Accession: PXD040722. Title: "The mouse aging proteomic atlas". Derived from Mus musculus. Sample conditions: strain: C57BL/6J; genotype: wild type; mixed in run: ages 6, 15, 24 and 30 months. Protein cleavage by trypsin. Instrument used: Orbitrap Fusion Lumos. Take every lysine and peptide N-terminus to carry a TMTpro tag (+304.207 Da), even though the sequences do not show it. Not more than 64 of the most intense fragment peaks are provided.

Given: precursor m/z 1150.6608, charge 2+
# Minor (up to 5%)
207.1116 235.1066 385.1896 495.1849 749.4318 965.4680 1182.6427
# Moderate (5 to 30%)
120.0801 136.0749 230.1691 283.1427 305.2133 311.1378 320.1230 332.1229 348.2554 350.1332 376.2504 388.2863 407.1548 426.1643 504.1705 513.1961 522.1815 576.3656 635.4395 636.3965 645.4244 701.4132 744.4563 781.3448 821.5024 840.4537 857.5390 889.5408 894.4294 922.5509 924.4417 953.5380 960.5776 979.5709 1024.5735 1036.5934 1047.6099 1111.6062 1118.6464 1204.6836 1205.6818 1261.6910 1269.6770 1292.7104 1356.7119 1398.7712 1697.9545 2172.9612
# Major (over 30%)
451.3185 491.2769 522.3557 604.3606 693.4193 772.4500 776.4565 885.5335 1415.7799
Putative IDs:
1) ADLPALPGGPAGGTGELAK: 0.99
Modified residues: only the fixed ones
Monoisotopic mass: 2299.3033 Da
Share of listed intensity explained: 53%
Bond coverage: 14 of 18
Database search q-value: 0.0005
Termini: one end was not made by the enzyme
Marked peaks:
m/z 305.21: intact tag
m/z 348.26: a1
m/z 376.25: b1
m/z 451.32: y1
m/z 491.28: b2
m/z 522.36: y2
m/z 576.37: a3
m/z 604.36: b3
m/z 635.44: y3
m/z 701.41: b4
m/z 744.46: a5
m/z 772.45: b5
m/z 821.50: y5
m/z 857.54: a6
m/z 885.53: b6
m/z 922.55: y6
m/z 979.57: y7
m/z 1036.59: y8
m/z 1204.68: y10
m/z 1415.78: y13